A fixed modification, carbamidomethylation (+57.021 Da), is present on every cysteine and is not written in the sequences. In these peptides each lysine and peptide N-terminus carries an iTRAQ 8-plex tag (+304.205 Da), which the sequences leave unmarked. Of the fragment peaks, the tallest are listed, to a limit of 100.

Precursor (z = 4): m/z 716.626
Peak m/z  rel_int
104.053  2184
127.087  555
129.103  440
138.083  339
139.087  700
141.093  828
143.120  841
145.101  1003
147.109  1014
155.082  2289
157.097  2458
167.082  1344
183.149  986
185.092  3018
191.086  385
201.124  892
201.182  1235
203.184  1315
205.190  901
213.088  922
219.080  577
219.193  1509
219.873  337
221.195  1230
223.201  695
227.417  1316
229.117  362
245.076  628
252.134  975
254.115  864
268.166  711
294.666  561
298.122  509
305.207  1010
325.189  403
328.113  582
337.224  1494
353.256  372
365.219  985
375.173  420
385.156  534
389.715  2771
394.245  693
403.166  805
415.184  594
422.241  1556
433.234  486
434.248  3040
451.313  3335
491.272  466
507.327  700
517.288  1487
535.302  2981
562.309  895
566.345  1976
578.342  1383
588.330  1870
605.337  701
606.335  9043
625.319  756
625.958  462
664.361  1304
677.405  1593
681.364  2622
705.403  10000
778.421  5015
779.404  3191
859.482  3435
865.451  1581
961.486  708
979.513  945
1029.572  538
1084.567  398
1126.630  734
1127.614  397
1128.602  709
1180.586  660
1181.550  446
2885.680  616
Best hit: ETAVPGPLGIEDISPSMSPDDK
Estimated confidence: firm
Other candidates: none
Modifications: only the fixed ones
Protein match: TP53-binding protein 1 (TP53BP1, A0A452E2Y2)
Protein's organism: Capra hircus
Measured neutral mass: 2862.475 Da
Assigned peaks: imm. M 104.053, internal PG-CO 127.087, internal PG 155.082, internal SP-CO 157.097, internal SP-H2O 167.082, internal SP 185.092, internal IS 201.124, internal SM 219.080, internal DI 229.117, internal ED 245.076, internal PGP 252.134, internal AVP 268.166, internal PDD 328.113, y4++ 389.715, internal PGPLG 422.241, y5++ 433.234, b1+ 434.248, y1+ 451.313, b2-H2O+ 517.288, b2+ 535.302, y2+ 566.345, a3+ 578.342, b3-H2O+ 588.330, b3+ 606.335, internal PLGIED 625.319, a4+ 677.405, y3+ 681.364, b4+ 705.403, y4+ 778.421, b6+ 859.482, y5+ 865.451, b9+ 1126.630, y8+ 1180.586

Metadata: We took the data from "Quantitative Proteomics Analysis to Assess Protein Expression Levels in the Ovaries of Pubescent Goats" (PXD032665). Species: Capra hircus. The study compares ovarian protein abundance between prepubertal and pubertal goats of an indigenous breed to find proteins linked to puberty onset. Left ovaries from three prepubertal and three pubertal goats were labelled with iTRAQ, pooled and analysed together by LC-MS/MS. Experimental condition: strain: Anhui white goat; material: ovary; itraq mix: prepubertal and pubertal ovaries. Proteolysis was carried out with trypsin. Mass spectrometer used: Q Exactive HF.